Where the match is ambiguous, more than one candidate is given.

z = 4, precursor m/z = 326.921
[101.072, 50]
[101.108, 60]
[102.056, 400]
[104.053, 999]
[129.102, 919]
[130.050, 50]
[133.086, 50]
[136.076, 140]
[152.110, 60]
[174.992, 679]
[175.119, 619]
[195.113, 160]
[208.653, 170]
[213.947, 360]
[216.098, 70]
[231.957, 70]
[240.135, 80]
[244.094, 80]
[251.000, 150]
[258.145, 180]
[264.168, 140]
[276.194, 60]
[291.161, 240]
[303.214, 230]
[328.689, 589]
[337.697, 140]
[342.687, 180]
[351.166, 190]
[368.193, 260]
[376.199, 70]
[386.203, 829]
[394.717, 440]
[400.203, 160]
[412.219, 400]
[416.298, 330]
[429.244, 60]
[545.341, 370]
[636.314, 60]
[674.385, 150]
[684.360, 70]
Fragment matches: 104.053 [M immonium] | 386.203 [b3] | 175.119 [y1] | 328.689 [y5-H2O++] | 394.717 [y6++] | 102.056 [E immonium] | 545.341 [y4] | 416.298 [y3] | 368.193 [b3-H2O] | 303.214 [y2] | 258.145 [b2] | 208.653 [y3++] | 674.385 [y5] | 264.168 [y4-H2O++] | 337.697 [y5++] | 240.135 [b2-H2O] | 244.094 [internal NE] | 216.098 [internal NE-CO] | 101.108 [a1] | 152.110 [y2++] | 101.072 [Q immonium]
Candidates, best first:
1. KEQMNEELKR (99%)
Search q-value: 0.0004
Protein: Potassium voltage-gated channel subfamily B member 1 (Kcnb1, Q03717)
Location: 141-150

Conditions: This one is from Mus musculus. Sample conditions: material: brain. Digestion was done with trypsin. Note that the instrument was Q Exactive.